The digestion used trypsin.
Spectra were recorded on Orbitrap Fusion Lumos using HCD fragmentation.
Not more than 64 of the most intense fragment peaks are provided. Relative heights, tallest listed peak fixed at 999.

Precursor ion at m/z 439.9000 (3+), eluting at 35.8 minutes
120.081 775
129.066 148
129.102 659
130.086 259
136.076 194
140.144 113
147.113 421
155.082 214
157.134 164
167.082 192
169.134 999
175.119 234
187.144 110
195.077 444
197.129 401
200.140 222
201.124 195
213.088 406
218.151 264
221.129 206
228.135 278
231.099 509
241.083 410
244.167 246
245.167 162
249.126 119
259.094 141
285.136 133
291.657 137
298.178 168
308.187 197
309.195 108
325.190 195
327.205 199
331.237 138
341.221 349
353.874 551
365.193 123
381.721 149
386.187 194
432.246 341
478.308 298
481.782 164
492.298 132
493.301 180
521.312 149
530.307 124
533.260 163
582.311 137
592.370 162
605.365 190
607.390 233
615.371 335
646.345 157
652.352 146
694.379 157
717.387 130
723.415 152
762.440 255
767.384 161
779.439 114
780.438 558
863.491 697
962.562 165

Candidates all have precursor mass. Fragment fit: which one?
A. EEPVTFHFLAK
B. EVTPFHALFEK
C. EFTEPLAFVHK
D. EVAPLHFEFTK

Best fit: A

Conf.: 99%
Marked peaks:
y1 147.113
y2 218.151
y3 331.237
y4 478.308
y5 615.371
y5²⁺ 308.187
y6 762.440
y6²⁺ 381.721
y7 863.491
y7²⁺ 432.246
y8 962.562
y8²⁺ 481.782
y9²⁺ 530.307
y9³⁺ 353.874
b2 259.094
y1-H2O 129.102
y1-NH3 130.086
y2-H2O 200.140
y2-NH3 201.124
y9-H2O²⁺ 521.312
b2-H2O 241.083
a2 231.099
internal PVT 298.178
internal TFH 386.187
internal TFHF 533.260
internal PVTFH 582.311
immonium F 120.081